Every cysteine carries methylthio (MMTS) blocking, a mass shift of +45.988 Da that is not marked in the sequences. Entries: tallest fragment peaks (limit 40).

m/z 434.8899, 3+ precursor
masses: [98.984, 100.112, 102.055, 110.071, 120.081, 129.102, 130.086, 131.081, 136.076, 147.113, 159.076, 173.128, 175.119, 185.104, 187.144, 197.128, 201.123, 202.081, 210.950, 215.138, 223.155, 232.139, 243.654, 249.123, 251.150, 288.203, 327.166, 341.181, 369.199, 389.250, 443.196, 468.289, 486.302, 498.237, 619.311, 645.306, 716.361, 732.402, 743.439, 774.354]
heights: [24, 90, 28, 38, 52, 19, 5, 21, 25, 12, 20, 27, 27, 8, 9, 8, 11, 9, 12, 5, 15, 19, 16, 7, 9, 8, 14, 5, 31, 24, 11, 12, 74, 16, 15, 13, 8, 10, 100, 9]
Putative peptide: SAVSIEDDPTIR
Estimated confidence: confident, 99%
Could also be: none found
Mods: none; Chemical formula: C54H91N15O22; Intensity explained: 29%; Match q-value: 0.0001; From protein: Oligopeptide transporter 1 (OPT1, P40897); Species: Saccharomyces cerevisiae; Order taken from the database: S1-A2, V3-E6
Annotation: 102.055: imm(E); 131.081: a2; 159.076: b2; 175.119: y1; 243.654: y4++; 288.203: y2; 327.166: b4-H2O; 389.250: y3; 468.289: y4-H2O; 486.302: y4; 716.361: y6

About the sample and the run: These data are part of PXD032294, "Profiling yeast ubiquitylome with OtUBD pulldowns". The sample was sourced from Saccharomyces cerevisiae. The sample: material: whole cell lysate, affinity pulldown eluate; medium: YPD; time: mid-exponential phase. The sample was digested using trypsin. Instrument for these spectra: Q Exactive.